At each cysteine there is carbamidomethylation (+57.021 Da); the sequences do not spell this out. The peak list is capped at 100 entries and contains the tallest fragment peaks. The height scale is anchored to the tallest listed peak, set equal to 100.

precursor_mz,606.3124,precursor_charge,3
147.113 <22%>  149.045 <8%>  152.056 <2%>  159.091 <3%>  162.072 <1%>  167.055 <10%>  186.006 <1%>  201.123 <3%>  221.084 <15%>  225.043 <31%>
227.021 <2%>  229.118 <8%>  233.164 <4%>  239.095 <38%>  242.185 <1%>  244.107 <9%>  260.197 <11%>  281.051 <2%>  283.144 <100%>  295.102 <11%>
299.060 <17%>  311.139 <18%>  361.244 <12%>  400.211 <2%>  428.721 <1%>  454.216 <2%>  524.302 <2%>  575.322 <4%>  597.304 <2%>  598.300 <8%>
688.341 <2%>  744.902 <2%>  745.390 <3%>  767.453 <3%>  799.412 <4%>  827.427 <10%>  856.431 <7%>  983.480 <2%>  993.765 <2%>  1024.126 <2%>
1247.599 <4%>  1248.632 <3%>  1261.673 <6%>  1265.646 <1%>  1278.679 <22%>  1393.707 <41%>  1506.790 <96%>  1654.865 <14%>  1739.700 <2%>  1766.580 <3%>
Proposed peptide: YFLDENQQRVYTLK
Confidence: firm
Chemical formula: C83H125N21O25
Mass error: -0.1 ppm
Intensity explained: 61%
Bond coverage: 9 of 13
Protein's organism: Caenorhabditis elegans
Observed mass: 1815.915 Da
Order not shown by the fragments: N6-V10
Explained peaks:
147.113,y1
201.123,internal-LD-28
229.118,internal-LD
242.185,y2-18
260.197,y2
283.144,a2
311.139,b2
361.244,y3
524.302,y4
575.322,y9^2
745.390,y12-17^2
827.427,y13^2
1278.679,y10
1393.707,y11
1506.790,y12

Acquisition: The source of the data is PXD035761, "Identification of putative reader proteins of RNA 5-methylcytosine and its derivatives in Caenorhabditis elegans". Taxon: Caenorhabditis elegans. Experimental condition: material: whole worm lysate, RNA bait pulldown; time: gravid adult; medium: NGM plates with E. coli HB101. Proteolysis: trypsin. The measurements were made on Q Exactive. The software merged each recognised isotope cluster into one peak at charge 1.